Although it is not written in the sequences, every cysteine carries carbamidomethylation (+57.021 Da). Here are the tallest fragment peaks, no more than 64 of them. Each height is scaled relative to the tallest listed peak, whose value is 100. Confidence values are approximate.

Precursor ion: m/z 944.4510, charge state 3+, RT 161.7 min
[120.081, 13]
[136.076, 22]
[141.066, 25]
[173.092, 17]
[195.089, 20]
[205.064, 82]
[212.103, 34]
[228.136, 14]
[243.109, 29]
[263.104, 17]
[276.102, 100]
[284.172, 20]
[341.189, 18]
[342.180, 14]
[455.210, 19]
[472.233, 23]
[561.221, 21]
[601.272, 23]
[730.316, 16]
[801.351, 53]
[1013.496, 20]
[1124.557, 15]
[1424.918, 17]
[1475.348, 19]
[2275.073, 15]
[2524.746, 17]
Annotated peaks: 141.07 is b2-CH4SO, 173.09 is int. AT, 195.09 is int. GH, 205.06 is b2, 212.10 is b3-CH4SO, 243.11 is int. NQ, 276.10 is b3, 284.17 is y2, 341.19 is y3, 455.21 is y4-NH3, 472.23 is y4, 561.22 is b6-H2O, 601.27 is y5, 730.32 is y6, 801.35 is y7, 1013.50 is y9, 1124.56 is y10-NH3
Possible identities:
1. M[Oxidation]GAMATINQVLDQETAQLVAEEMGHK: 90%
Precursor mass error: +0.4 ppm; Intensity explained: 78%; Cleavages seen: 9 of 25; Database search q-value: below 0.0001; Source protein: Translation initiation factor IF-2 (infB, B4F2B9); Protein positions: 364-389; Order not shown by the fragments: M1-G2, M4-Q17, L18-V19, H25-K26

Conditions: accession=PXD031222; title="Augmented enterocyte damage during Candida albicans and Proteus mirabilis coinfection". The study covers Candida albicans and Proteus mirabilis HI4320. Sample details: strain: HI4320; medium: KBM cell culture medium; treatment: none (unconditioned medium); time: 5 h. Cleavage enzyme: trypsin. For these measurements the instrument was Q Exactive HF.